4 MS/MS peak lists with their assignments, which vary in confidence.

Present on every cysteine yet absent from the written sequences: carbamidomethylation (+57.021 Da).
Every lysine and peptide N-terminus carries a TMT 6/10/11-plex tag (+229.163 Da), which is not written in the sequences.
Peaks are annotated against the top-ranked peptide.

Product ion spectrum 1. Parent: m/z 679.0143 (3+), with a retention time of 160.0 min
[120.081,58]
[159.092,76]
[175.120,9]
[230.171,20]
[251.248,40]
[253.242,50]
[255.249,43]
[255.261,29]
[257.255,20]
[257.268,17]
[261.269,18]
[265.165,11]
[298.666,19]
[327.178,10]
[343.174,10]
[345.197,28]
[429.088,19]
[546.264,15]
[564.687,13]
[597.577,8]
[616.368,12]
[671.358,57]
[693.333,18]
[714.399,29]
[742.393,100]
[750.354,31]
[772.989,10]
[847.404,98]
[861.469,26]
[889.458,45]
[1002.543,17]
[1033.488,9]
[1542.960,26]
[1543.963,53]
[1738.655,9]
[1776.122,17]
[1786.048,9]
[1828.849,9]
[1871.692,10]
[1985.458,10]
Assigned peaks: 175.12 y1; 546.26 y5; 693.33 y6; 750.35 y7; 847.40 y8; 1033.49 y9; 345.20 b1; 671.36 b5; 742.39 b6; 889.46 b7; 1002.54 b8; 343.17 y3-NH3; 714.40 a6; 861.47 a7; 120.08 imm F; 159.09 imm W; 230.17 whole tag
Rank 1: DPATGAFLWPGFGENAR
Assignment confidence: 99%
Lower-ranked matches: none close

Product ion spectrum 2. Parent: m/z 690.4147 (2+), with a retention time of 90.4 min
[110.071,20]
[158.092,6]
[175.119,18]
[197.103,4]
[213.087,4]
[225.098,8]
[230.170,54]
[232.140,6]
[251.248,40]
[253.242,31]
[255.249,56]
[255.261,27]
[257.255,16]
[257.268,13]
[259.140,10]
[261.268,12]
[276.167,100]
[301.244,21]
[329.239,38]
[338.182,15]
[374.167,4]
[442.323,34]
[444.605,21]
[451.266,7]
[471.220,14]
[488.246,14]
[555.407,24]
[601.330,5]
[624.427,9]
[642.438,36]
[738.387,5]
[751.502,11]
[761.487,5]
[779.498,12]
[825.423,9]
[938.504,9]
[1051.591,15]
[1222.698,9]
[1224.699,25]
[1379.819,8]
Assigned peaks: 175.12 y1; 276.17 y2; 488.25 y4; 601.33 y5; 738.39 y6; 825.42 y7; 938.50 y8; 1051.59 y9; 329.24 b1; 442.32 b2; 555.41 b3; 642.44 b4; 779.50 b5; 158.09 y1-NH3; 259.14 y2-NH3; 374.17 y3-NH3; 471.22 y4-NH3; 624.43 b4-H2O; 761.49 b5-H2O; 301.24 a1; 751.50 a5; 1379.82 precursor; 197.10 internal SH-CO; 213.09 internal PD; 225.10 internal SH; 338.18 internal ISH; 451.27 internal LISH; 110.07 imm H; 230.17 whole tag
Rank 1: VLISHLPDTR
Assignment confidence: 99%
Lower-ranked matches: none close

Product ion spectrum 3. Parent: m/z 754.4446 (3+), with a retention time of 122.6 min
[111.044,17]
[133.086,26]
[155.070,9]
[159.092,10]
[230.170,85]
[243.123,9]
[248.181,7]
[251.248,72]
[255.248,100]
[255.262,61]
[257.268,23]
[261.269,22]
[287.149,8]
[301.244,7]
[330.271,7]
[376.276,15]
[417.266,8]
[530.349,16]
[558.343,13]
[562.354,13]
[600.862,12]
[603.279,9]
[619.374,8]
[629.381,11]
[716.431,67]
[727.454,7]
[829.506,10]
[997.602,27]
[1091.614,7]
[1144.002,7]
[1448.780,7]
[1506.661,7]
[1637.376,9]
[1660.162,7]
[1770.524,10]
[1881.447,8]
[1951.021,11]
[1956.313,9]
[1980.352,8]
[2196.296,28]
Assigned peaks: 376.28 y1; 562.35 y2; 619.37 y3; 716.43 y4; 829.51 y5; 997.60 y7; 558.34 b3; 629.38 b4; 417.27 a2; 530.35 a3; 159.09 imm W; 230.17 whole tag
Rank 1: TNLAM(ox)MKPALPGWK
Assignment confidence: 55%
Lower-ranked matches: TNLAMM(ox)KPALPGWK (confidence 40%)

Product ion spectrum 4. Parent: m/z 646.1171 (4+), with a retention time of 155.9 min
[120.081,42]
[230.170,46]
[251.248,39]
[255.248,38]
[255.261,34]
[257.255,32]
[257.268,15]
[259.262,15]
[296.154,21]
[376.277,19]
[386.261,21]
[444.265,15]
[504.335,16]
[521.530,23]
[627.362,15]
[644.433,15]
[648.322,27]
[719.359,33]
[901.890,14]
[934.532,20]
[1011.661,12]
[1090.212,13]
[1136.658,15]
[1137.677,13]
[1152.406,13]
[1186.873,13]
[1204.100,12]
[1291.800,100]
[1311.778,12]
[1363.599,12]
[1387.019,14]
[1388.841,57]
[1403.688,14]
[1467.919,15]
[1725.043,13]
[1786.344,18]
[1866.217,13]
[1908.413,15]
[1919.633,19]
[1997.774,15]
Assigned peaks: 376.28 y1; 504.34 y2; 934.53 y5; 1291.80 y6; 1388.84 y7; 444.27 b2; 648.32 b4; 719.36 b5; 120.08 imm F; 230.17 whole tag
Rank 1: VDM(ox)GALFDVPKPFWQK
Assignment confidence: 99%
Lower-ranked matches: none close

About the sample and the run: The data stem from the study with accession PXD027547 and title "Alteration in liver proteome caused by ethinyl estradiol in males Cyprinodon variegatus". Sample organism: Cyprinodon variegatus. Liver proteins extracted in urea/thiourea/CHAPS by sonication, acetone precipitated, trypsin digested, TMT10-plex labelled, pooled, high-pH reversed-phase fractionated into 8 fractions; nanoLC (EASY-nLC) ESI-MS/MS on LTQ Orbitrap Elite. Proteins were proteolysed with trypsin. Measurements were performed with LTQ Orbitrap Elite as the instrument.